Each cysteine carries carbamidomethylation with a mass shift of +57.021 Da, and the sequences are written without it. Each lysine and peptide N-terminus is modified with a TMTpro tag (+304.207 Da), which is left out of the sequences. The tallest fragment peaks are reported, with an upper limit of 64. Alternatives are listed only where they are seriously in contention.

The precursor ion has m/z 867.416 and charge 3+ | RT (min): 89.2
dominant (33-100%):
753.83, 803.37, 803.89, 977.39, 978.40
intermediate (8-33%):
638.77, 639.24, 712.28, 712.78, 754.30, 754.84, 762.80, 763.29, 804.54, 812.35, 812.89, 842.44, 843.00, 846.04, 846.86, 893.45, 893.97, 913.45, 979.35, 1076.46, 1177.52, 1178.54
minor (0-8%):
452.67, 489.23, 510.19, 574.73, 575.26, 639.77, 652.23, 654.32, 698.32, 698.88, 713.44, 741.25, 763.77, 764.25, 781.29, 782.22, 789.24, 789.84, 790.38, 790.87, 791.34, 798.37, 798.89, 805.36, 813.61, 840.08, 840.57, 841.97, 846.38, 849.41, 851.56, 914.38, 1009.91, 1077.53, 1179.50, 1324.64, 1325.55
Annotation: 652.23 [y5], 781.29 [y6], 977.39 [y8], 1076.46 [y9], 1177.52 [y10], 1324.64 [y11], 654.32 [b3], 638.77 [b8++], 712.28 [b9++], 762.80 [b10++], 812.35 [b11++], 753.83 [b10-H2O++], 803.37 [b11-H2O++], 978.40 [y8 13C], 1077.53 [y9 13C], 1178.54 [y10 13C], 1325.55 [y11 13C]
Candidates, best first:
1. DSFHLDEQFTVPVEM(ox)MQAR [about even, 55%]
2. DSFHLDEQFTVPVEMM(ox)QAR [about even, 40%]
The fragments leave the site open.

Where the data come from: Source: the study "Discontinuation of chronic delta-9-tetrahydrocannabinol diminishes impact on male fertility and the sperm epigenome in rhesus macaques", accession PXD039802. The sample was prepared from Macaca mulatta. Conditions of this sample: run type: fraction series; material: seminal fluid; mixed conditions: pre-THC, moderate THC, heavy THC and post-discontinuation samples plus pooled reference. Proteolysis was carried out with trypsin. The mass spectrometer used for acquisition was Orbitrap Fusion. Low-resolution MS/MS; allow 0.5 m/z on fragment masses.